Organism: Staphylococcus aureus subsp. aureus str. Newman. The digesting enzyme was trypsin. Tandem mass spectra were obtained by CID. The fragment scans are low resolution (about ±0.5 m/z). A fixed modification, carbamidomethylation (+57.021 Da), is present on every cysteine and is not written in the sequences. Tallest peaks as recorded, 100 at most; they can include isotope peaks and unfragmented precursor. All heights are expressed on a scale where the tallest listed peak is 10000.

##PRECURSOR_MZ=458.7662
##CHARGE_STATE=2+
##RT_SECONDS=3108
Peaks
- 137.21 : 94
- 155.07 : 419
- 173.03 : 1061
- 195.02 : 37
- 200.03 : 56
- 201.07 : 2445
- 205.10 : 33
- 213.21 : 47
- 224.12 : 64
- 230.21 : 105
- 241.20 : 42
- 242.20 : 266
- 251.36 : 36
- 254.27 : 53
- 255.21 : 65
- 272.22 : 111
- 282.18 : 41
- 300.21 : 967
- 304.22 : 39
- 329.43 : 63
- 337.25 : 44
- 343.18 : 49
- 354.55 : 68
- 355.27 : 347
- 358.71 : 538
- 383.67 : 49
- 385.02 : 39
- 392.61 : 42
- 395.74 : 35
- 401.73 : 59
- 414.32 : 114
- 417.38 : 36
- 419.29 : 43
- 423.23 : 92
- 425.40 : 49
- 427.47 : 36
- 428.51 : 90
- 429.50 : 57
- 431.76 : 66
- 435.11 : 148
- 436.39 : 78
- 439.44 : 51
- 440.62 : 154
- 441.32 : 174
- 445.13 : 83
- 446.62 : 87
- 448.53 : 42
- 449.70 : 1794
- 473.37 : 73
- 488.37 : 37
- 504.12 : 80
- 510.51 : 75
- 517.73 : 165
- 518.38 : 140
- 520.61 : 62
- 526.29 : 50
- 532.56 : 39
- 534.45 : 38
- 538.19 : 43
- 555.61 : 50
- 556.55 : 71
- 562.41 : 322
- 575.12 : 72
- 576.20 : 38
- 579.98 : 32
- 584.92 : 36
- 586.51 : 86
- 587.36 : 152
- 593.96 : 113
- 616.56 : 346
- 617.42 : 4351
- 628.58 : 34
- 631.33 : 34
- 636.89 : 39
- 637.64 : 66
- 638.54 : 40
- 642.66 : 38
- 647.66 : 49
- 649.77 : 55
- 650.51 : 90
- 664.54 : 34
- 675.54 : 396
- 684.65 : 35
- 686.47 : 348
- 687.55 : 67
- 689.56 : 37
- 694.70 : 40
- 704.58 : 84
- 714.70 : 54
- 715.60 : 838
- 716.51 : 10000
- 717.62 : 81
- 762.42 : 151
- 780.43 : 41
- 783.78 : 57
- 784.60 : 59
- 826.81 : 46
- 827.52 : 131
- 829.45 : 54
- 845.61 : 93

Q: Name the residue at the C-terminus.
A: K = lysine.

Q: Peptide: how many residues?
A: Its length is 8 residues.

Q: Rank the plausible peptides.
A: AEVYVLSK(+8), 99%

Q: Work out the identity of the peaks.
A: 155.07 (y1); 173.03 (a2); 201.07 (b2); 242.20 (y2); 300.21 (b3); 355.27 (y3); 358.71 (y6(2+)); 449.70 (parent-H2O(2+)); 562.41 (b5); 617.42 (y5); 675.54 (b6); 716.51 (y6); 717.62 (y6+i)

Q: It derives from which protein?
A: Elongation factor Tu (tuf, A6QEK0), residues 307 to 314.

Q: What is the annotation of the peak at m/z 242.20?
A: The m/z 242.20 peak is y2, meaning the last 2 residues (SK), charge 1+.